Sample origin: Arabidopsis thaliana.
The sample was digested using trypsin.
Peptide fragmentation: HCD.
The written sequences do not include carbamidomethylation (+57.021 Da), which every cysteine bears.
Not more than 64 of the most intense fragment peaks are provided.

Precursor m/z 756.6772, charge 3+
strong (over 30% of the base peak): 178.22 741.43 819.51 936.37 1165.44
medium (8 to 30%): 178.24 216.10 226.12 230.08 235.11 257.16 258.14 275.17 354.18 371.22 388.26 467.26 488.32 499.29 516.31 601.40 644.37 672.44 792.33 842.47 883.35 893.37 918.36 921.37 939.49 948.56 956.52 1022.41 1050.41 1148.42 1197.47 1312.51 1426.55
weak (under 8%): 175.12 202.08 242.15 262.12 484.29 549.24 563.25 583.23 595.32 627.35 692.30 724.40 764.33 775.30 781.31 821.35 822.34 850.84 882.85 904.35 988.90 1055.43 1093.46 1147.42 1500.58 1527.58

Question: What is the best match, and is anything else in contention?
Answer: NDYRNEEEDFNTPQQLQK (high, 99%)

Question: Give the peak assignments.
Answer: b9 1165.44; y6 741.43; int(PQQ) 354.18; b7 921.37; y7 842.47; b10 1312.51; int(PQ) 226.12; b9-NH3 1148.42; y6++ 371.22; b8 1050.41; b11 1426.55; b6 792.33; y4 516.31; int(PQQL) 467.26; y8 956.52; y8-NH3 939.49; y3 388.26; y2-NH3 258.14; y2-H2O 257.16; y2 275.17; a8 1022.41; b2 230.08; y5 644.37; y4-NH3 499.29; int(NT) 216.10; int(PQQLQ) 595.32; int(QL) 242.15; b7-NH3 904.35; b6-NH3 775.30; y6-NH3 724.40; y5-NH3 627.35; b9++ 583.23; int(FN) 262.12; b4 549.24; a2 202.08; int(YRNE) 563.25

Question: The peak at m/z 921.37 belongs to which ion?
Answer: The identity of the m/z 921.37 peak is b7: the first 7 residues (NDYRNEE), charge 1+.

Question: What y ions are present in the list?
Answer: y2, y3, y4, y5, y6, y7 and y8.

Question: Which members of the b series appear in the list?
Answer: b2, b4, b6, b7, b8, b9, b10 and b11.

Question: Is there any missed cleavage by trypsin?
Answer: Yes; the enzyme missed 1, after R4.